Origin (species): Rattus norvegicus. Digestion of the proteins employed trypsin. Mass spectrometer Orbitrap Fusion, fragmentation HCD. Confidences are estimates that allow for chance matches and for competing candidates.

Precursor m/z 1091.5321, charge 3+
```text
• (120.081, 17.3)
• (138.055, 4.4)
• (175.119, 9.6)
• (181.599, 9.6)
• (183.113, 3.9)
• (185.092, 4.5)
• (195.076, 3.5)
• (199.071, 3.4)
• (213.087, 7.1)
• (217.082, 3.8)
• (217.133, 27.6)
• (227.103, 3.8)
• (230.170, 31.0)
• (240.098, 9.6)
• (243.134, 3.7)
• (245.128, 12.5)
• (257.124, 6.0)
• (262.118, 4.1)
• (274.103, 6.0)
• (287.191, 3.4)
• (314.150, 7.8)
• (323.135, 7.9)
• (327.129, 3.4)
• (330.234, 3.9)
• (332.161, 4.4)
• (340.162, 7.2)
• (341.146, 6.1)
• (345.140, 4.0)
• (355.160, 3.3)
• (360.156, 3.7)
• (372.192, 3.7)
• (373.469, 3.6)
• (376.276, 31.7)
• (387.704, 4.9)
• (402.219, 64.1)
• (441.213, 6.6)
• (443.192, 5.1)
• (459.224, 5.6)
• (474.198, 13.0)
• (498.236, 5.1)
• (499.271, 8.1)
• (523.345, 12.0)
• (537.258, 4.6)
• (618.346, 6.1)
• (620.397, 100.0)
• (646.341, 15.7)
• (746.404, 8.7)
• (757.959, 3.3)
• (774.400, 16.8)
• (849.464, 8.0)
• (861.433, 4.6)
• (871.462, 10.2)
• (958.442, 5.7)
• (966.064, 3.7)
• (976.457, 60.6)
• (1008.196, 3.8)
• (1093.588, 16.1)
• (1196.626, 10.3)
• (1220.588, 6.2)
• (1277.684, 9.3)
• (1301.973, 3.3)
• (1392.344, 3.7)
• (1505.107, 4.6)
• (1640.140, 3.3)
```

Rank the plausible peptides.
(tmt)-GDPFQSDPFSEQQTAVTDPFGGDPFK(tmt)
Confidence: 0.99

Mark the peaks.
y1 (376.276), y2 (523.345), y3 (620.397), y6 (849.464), y8 (1093.588), b1 (287.191), b2 (402.219), b3 (499.271), b4 (646.341), b5 (774.400), b6 (861.433), b7 (976.457), b9 (1220.588), b7-H2O (958.442), a4 (618.346), a5 (746.404), internal-DP-CO (185.092), internal-SE-H2O (199.071), internal-DP (213.087), internal-SE (217.082), internal-PF-CO (217.133), internal-PF (245.128), internal-QQ (257.124), internal-FGG (262.118), internal-PFS-H2O (314.150), internal-GGDP (327.129), internal-PFS (332.161), internal-SEQ (345.140), internal-DPF (360.156), internal-PFGGD (474.198), immonium F (120.081), intact tag (230.170)

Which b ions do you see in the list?
b1, b2, b3, b4, b5, b6, b7 and b9.

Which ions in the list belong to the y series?
y1, y2, y3, y6 and y8.